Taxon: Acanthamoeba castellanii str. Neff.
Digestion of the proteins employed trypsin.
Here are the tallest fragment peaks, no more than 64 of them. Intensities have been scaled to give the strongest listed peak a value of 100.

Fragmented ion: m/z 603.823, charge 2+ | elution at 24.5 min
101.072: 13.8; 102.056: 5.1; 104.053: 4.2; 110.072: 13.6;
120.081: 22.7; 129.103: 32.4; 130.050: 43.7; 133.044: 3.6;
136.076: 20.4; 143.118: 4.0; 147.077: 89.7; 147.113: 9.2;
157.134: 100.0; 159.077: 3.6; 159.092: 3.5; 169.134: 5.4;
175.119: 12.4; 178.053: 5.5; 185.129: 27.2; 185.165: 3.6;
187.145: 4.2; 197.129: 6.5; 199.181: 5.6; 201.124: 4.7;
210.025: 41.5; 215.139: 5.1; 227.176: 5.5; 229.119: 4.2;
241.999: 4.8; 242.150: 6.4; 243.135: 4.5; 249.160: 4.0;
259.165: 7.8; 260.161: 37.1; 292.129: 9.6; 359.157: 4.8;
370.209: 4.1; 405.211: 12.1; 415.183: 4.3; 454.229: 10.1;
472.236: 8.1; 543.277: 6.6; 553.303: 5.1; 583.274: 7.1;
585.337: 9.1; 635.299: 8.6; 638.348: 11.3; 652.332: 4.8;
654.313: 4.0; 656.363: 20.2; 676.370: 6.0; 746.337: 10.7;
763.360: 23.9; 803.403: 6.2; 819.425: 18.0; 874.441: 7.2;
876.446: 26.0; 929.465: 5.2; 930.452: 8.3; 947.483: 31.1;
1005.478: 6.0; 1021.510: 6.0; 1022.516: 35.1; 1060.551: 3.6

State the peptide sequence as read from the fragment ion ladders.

The precursor m/z of 603.823 at charge 2+ translates to a neutral mass of 1205.631 Da.

y ladder (C-terminus first), start = water + proton (19.018):
y1 147.077: +128.059 = Q
y2 260.161: +113.084 = L/I
y? 1022.516: +762.355 = a gap that this step does not resolve
Delta (MH+ - last y): 184.12 = a gap (could be A + L/I, in either order)

b ions read from the N-terminal end; the starting point is a proton (1.007):
b2 185.129: +184.122 = a gap (could be A + L/I, in either order)
b4 415.183: +230.054 = tentatively D + D
b5 543.277: +128.094 = K
b6 656.363: +113.086 = L/I
b7 819.425: +163.062 = Y
b8 947.483: +128.058 = Q
Whole peptide (MH+, less water) minus the last b ion: 241.15 = a gap (could be L/I + Q, in either order)

Putting the steps together: (184.122 Da)(230.054 Da)KLYQLQ. This is not a full sequence. Leu and Ile weigh the same, so both are written L.

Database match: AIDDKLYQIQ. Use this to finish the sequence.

184.122 = AI (calculated 184.121)
230.054 = DD (calculated 230.054)
Its calculated mass is 1205.629 Da, and the precursor gives 1205.631.

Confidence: high
Labelled peaks: 147.077 [y1] | 260.161 [y2] | 1022.516 [y8] | 185.129 [b2] | 415.183 [b4] | 543.277 [b5] | 656.363 [b6] | 819.425 [b7] | 947.483 [b8] | 130.050 [y1-NH3] | 242.150 [y2-H2O] | 243.135 [y2-NH3] | 370.209 [y3-H2O] | 638.348 [b6-H2O] | 929.465 [b8-H2O] | 930.452 [b8-NH3] | 157.134 [a2] | 201.124 [ID-CO internal] | 229.119 [ID internal] | 292.129 [YQ internal] | 359.157 [DDK internal] | 405.211 [LYQ internal] | 101.072 [immonium Q] | 136.076 [immonium Y]